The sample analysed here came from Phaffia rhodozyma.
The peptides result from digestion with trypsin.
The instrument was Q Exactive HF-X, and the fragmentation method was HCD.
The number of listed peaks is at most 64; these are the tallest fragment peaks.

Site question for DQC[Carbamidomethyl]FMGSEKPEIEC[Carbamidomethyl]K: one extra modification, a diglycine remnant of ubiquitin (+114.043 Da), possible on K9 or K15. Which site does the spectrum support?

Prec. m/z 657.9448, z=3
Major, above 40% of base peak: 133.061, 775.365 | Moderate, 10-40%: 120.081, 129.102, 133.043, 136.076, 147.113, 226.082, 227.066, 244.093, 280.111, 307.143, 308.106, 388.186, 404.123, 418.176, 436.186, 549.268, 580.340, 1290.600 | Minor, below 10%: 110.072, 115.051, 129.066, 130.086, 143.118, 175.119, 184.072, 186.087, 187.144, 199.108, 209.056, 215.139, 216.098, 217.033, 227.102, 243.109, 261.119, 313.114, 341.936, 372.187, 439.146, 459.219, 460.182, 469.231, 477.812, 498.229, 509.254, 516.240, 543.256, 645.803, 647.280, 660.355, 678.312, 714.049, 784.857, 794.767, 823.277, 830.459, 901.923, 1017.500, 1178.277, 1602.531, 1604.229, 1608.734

Localization to K9 is in line with y2 at 307.143, y6++ at 388.186 and y6 at 775.365; localization to K15 is not. The site of modification is K9; the peptide is DQC[Carbamidomethyl]FMGSEK[GG]PEIEC[Carbamidomethyl]K.

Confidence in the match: 99%
Ion assignments: y1 +K = 147.113 | y2 +C[Carbamidomethyl] = 307.143 | y3 +E = 436.186 | y4 +I = 549.268 | y5 +E = 678.312 | y6 +P = 775.365 | y6++ = 388.186 | y7 +K[GG] = 1017.500 | y7++ = 509.254 | y10 +GSE = 1290.600 | y10++ = 645.803 | y12++ +FM = 784.857 | b2 +DQ = 244.093 | b3 +C[Carbamidomethyl] = 404.123 | y1-H2O = 129.102 | y1-NH3 = 130.086 | y3-H2O = 418.176 | b2-H2O = 226.082 | b2-NH3 = 227.066 | a2 = 216.098 | internal PE-CO = 199.108 | internal PE = 227.102 | internal C[Carbamidomethyl]F-CO = 280.111 | internal C[Carbamidomethyl]F = 308.106 | internal EK[GG] = 372.187 | internal C[Carbamidomethyl]FM = 439.146 | internal SEK[GG] = 459.219 | internal PEIE = 469.231 | internal GSEK[GG] = 516.240 | immonium F = 120.081 | immonium C(cam) = 133.043